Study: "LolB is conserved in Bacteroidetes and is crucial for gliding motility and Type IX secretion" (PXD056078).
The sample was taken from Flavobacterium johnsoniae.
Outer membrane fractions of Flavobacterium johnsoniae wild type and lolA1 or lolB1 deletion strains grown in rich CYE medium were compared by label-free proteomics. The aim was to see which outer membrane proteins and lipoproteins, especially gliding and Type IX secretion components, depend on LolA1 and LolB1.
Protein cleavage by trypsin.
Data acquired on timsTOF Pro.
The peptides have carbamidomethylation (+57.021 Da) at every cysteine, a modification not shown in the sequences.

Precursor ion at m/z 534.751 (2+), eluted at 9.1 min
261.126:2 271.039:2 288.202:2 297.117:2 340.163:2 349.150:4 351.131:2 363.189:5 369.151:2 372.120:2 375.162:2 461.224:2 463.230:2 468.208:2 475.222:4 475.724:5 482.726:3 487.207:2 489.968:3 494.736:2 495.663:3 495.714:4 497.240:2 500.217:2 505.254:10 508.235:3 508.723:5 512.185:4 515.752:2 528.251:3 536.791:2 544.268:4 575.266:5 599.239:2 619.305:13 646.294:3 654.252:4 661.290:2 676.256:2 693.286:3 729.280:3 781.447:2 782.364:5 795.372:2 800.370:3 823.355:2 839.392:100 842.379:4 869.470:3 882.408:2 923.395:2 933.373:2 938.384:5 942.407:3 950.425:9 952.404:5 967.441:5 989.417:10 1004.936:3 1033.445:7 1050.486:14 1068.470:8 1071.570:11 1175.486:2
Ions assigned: {"363.19": "y3 +TDK", "505.25": "y5 +AA", "619.31": "y6 +N", "782.36": "y7 +Y", "839.39": "y8 +G", "967.44": "y9 +Q", "950.43": "y9-17", "475.22": "y9-18(2+)", "349.15": "internal-QGY"}
Likeliest peptide: TQGYNAATDK 99%
Modifications: none | Molecular formula: C44H69N13O18 | Calculated monoisotopic mass: 1067.4884 Da | Intensity explained: 45% | Bond coverage: 6 of 9 | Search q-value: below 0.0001 | Protein match: SusD family protein (SAMN05444388_11092, A0A1M5SQE6) | Precursor neutral mass: 1067.487 Da | Order not fixed by the main ion series: T8-K10